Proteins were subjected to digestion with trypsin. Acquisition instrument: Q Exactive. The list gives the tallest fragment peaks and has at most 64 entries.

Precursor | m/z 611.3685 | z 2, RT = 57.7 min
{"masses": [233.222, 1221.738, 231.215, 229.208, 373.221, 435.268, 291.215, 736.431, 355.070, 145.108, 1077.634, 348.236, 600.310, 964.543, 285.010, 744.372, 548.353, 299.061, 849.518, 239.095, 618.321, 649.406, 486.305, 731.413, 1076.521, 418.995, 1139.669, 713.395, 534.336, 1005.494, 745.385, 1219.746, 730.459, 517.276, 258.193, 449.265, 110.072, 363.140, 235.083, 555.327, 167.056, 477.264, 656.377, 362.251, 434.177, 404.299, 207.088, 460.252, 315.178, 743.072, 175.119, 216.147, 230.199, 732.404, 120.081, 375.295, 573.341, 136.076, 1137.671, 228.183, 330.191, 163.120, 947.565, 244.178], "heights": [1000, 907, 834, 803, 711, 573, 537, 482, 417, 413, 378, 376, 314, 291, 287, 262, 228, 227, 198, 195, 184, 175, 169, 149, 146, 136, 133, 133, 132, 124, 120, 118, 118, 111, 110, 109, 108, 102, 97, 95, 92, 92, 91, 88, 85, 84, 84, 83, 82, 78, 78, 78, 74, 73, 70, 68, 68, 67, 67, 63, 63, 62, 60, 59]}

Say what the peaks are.
291.215,y1
348.236,y2
435.268,y3
548.353,y4
649.406,y5
736.431,y6
849.518,y7
964.543,y8
258.193,b1
373.221,b2
486.305,b3
573.341,b4
555.327,b4-18
656.377,b5-18
230.199,a1
145.108,whole tag

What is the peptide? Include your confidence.
1. (itraq4)-LDISTLSGK(itraq4) (very high)

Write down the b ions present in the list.
b1, b2, b3 and b4.